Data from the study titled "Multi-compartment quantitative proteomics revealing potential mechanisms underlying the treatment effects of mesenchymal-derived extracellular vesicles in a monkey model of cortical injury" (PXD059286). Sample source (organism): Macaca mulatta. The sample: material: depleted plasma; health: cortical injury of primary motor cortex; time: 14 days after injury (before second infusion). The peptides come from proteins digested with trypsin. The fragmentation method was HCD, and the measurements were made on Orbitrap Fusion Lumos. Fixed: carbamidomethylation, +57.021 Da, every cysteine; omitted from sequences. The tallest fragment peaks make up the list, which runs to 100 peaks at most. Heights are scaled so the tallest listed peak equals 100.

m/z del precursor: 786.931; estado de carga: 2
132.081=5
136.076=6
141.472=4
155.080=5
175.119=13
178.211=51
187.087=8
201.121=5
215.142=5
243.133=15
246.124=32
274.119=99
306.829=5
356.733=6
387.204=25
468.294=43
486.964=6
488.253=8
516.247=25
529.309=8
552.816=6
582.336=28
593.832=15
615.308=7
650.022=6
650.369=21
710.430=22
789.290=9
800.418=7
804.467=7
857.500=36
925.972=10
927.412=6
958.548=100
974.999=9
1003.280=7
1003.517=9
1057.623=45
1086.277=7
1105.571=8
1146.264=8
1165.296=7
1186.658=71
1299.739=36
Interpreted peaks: 175.119 y1 | 243.133 internal IE | 246.124 a2 | 274.119 b2 | 387.204 b3 | 468.294 y4 | 488.253 a4 | 516.247 b4 | 529.309 y9(2+) | 582.336 y5 | 593.832 y10(2+) | 615.308 b5 | 650.369 y11(2+) | 710.430 y6 | 857.500 y7 | 958.548 y8 | 1057.623 y9 | 1105.571 b9 | 1186.658 y10 | 1299.739 y11
Likeliest peptide: SWIEVTFKNPPVR, probability 0.99
PTMs: none; Chemical formula: C74H113N19O19; Intensity explained: 77%; Bonds covered: 9 of 12; Measured neutral mass: 1571.847 Da; Specificity: one end was not made by the enzyme; Order taken from the database: S1-W2, P10-V12